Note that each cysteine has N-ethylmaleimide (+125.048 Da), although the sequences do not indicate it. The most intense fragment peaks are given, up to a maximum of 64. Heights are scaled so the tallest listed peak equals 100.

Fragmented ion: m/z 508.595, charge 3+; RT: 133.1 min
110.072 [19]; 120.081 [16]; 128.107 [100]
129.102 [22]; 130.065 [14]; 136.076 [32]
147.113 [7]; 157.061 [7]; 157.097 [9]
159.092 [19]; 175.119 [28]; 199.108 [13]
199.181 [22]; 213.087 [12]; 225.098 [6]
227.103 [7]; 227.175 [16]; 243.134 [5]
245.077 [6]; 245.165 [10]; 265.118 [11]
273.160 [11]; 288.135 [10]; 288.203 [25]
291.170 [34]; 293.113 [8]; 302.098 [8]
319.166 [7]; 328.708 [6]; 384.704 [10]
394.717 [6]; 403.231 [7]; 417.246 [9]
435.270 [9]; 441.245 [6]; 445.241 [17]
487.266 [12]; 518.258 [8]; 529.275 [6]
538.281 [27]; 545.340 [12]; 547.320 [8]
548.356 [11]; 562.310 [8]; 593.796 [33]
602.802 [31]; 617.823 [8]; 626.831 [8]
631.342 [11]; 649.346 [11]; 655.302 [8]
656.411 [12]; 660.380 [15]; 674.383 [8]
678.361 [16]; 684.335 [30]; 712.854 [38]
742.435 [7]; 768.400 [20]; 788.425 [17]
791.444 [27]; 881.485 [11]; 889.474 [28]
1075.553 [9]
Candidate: VGDELELHIDVER [99%]
Theoretical neutral mass: 1522.7627 Da; Bonds covered: 10 of 12; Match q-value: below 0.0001
Annotated peaks: 110.07: Imm-H; 129.10: a2; 157.10: b2; 175.12: y1; 302.10: int GDE; 384.70: y6(2+); 403.23: y3; 441.25: y7(2+); 518.26: y4; 562.31: y9(2+); 617.82: y10-18(2+); 626.83: y10(2+); 631.34: y5; 712.85: y12(2+); 768.40: y6; 881.49: y7

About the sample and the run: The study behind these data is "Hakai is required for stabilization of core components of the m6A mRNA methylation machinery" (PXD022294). Species sampled: Drosophila melanogaster. Enzymatic digestion was performed using trypsin. Mass spectrometer: Q Exactive Plus. Fragmentation method: HCD.